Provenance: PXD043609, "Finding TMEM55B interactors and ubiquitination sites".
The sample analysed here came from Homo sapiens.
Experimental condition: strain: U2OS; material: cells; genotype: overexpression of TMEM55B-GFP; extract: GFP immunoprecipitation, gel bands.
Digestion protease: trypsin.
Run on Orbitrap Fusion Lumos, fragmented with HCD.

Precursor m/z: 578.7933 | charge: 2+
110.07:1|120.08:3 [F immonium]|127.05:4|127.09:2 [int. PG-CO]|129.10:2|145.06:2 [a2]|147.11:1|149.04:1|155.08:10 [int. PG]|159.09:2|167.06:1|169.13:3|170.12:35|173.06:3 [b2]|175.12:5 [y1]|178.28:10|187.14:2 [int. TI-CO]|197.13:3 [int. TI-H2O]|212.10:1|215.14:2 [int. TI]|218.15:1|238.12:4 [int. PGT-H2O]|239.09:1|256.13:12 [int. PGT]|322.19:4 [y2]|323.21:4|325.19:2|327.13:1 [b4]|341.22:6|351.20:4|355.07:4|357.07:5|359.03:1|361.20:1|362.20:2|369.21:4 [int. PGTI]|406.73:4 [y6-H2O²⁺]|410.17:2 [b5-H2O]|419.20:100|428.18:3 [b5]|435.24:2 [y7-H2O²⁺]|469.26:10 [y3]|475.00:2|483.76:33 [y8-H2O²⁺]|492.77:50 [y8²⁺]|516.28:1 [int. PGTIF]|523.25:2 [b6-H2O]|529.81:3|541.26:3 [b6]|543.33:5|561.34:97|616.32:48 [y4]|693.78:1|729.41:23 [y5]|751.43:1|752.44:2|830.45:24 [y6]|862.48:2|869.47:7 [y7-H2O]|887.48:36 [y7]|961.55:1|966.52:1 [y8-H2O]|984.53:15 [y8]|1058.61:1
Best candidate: GDPGTIFFFR
Certainty: 0.99
Molecular formula: C56H77N13O14 | Monoisotopic mass: 1155.5713 Da | Share of listed intensity explained: 51% | Protein: Required for meiotic nuclear division protein 1 homolog (RMND1, Q9NWS8) | Measured neutral mass: 1155.572 Da | Specificity: one end was not made by the enzyme | Stretches of unproven order: G1-D2